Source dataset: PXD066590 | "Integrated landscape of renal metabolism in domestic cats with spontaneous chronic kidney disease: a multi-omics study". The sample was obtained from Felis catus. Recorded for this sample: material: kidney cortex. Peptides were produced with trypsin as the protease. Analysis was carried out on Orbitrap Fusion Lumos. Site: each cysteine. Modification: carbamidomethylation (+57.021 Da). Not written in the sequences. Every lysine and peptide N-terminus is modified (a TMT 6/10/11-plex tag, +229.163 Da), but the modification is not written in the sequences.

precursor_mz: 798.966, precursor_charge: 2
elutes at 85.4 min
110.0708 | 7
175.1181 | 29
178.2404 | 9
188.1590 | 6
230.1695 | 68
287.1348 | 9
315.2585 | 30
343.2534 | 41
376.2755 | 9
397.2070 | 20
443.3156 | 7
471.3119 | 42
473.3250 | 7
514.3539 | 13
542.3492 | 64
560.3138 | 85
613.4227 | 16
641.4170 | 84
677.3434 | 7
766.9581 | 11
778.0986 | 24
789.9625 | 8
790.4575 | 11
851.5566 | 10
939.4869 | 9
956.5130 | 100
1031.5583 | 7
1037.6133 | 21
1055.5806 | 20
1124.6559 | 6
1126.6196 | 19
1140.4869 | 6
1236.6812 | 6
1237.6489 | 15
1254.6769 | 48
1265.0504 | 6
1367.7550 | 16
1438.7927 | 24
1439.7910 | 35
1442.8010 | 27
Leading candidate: IQAVPLADSQAVR
Reliability: very strong, 99%
Other candidates: -
Modified residues: only the fixed ones
Monoisotopic mass: 1595.9198 Da
Bonds covered: 8 of 12
Protein: Plectin (PYGM, A0ABI7VTX6)
Position in protein: 1619-1631
Organism: Felis catus
Measured neutral mass: 1595.917 Da
Order taken from the database: P5-L6, A7-D8, Q10-V12
Annotation:
110.0708 | 7 (unassigned)
175.1181 | 29 (y1)
178.2404 | 9 (unassigned)
188.1590 | 6 (unassigned)
230.1695 | 68 (intact tag)
287.1348 | 9 (int(SQA))
315.2585 | 30 (a1)
343.2534 | 41 (b1)
376.2755 | 9 (unassigned)
397.2070 | 20 (int(PLAD))
443.3156 | 7 (a2)
471.3119 | 42 (b2)
473.3250 | 7 (unassigned)
514.3539 | 13 (a3)
542.3492 | 64 (b3)
560.3138 | 85 (y5)
613.4227 | 16 (a4)
641.4170 | 84 (b4)
677.3434 | 7 (unassigned)
766.9581 | 11 (unassigned)
778.0986 | 24 (unassigned)
789.9625 | 8 (precursor-18(2+))
790.4575 | 11 (precursor-17(2+))
851.5566 | 10 (b6)
939.4869 | 9 (y9-17)
956.5130 | 100 (y9)
1031.5583 | 7 (unassigned)
1037.6133 | 21 (b8)
1055.5806 | 20 (y10)
1124.6559 | 6 (b9)
1126.6196 | 19 (y11)
1140.4869 | 6 (unassigned)
1236.6812 | 6 (unassigned)
1237.6489 | 15 (y12-17)
1254.6769 | 48 (y12)
1265.0504 | 6 (unassigned)
1367.7550 | 16 (unassigned)
1438.7927 | 24 (unassigned)
1439.7910 | 35 (unassigned)
1442.8010 | 27 (unassigned)